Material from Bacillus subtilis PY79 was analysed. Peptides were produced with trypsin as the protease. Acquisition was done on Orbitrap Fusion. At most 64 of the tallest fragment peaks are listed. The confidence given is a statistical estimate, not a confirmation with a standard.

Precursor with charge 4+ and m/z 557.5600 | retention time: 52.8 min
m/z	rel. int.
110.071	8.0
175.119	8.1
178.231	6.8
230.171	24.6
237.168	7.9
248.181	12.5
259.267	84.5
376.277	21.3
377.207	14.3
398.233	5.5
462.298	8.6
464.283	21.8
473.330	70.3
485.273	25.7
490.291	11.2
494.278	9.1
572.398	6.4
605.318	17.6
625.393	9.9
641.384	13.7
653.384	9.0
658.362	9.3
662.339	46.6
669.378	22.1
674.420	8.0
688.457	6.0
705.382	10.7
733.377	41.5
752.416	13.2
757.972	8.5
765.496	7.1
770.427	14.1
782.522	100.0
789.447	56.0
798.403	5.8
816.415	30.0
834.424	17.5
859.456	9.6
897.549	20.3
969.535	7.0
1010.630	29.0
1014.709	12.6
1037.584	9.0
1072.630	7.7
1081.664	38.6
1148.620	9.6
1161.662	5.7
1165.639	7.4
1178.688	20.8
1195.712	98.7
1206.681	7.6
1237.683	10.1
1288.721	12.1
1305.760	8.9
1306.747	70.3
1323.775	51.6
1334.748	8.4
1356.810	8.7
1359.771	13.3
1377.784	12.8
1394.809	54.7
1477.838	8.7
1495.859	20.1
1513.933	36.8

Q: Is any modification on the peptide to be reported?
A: Yes. To be listed: a TMT 6/10/11-plex tag on the N-terminus, oxidation on M1 and a TMT 6/10/11-plex tag on K15.

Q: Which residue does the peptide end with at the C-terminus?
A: R, that is, arginine.

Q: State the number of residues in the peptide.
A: 16 residues.

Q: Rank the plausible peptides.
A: (tmt)-M(ox)IDGATAQNALNHIK(tmt)R
P(correct): 90%
Alternatives: -

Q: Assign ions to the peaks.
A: 110.071 -> imm(H), 175.119 -> y1, 230.171 -> tag ion, 377.207 -> b1, 462.298 -> a2, 490.291 -> b2, 605.318 -> b3, 653.384 -> y9-17^2+, 662.339 -> b4, 669.378 -> b5-64, 705.382 -> a5, 733.377 -> b5, 765.496 -> y4-17, 770.427 -> b6-64, 782.522 -> y4, 816.415 -> b6-18, 834.424 -> b6, 1305.760 -> y9-17, 1477.838 -> y11-17